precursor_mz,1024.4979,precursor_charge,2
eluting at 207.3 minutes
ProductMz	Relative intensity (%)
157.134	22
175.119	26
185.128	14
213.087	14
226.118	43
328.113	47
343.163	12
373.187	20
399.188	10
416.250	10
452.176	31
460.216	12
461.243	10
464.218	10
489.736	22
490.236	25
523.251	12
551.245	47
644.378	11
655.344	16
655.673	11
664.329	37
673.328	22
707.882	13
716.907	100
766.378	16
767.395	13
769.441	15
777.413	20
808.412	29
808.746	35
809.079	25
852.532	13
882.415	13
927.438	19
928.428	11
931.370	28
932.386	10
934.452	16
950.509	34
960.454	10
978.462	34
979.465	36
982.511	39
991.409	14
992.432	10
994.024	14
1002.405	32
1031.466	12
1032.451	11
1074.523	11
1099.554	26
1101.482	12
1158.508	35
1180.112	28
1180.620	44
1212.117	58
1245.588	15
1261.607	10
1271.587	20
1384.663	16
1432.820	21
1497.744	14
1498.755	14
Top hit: (pyro)-QPGDAVLLLGVAPDEQGDDR (0.90)
PTMs: cyclisation to pyroglutamate on the N-terminus | Precursor mass error: -2.2 ppm | Matched intensity: 26%
Assignments: y1 at 175.119, GDAV internal at 343.163, b5 at 452.176, a6 at 523.251, b6 at 551.245, b7 at 664.329, b8 at 777.413, y8 at 931.370, y19-NH3 2+ at 960.454, y9 at 1002.405, y10 at 1101.482, y11 at 1158.508, y12 at 1271.587, y13 at 1384.663, y14 at 1497.744, y14 iso1 at 1498.755

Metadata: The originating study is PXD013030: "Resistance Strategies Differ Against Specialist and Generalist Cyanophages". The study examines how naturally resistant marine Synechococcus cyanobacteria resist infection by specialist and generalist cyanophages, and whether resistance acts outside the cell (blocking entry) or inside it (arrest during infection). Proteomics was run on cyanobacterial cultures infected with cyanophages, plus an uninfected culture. Recorded for this sample: organism: Synechococcus; treatment: uninfected. Protease used: trypsin. Fragmentation by HCD; spectra measured on Q Exactive.